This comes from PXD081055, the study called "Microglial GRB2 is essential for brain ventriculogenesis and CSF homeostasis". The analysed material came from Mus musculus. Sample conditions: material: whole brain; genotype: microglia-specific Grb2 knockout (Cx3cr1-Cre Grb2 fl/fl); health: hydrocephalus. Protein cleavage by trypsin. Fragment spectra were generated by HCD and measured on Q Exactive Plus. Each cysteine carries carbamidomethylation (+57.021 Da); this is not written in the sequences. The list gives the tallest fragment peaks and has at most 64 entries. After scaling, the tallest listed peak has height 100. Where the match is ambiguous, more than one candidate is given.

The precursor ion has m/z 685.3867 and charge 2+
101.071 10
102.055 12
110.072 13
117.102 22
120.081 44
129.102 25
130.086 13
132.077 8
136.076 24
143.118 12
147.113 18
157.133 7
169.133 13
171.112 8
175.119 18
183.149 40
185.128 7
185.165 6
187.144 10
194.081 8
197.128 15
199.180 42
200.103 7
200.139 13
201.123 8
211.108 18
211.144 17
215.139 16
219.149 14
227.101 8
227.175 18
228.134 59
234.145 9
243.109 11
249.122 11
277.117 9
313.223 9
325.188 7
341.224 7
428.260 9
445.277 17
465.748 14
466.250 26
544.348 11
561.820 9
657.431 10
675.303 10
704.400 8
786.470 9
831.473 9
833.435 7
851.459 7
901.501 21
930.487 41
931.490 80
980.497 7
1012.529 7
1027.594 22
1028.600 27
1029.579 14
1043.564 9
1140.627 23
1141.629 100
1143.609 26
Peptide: ILNQDELVNALK, firm, 99%
Chemical formula: C60H104N16O20; From protein: EGF domain-specific O-linked N-acetylglucosamine transferase (Eogt, Q8BYW9); Position in protein: 379-390; Taxon: Mus musculus; Observed mass: 1368.759 Da; Order taken from the database: N9-L11
Assigned peaks:
Imm-Q	101.07
Imm-E	102.06
y1-H2O	129.10
y1-NH3	130.09
y1	147.11
a2	199.18
b2	227.18
a3	313.22
b3	341.22
y4	445.28
y5	544.35
y6	657.43
y7	786.47
y8	901.50
y9-NH3	1012.53
y10	1143.61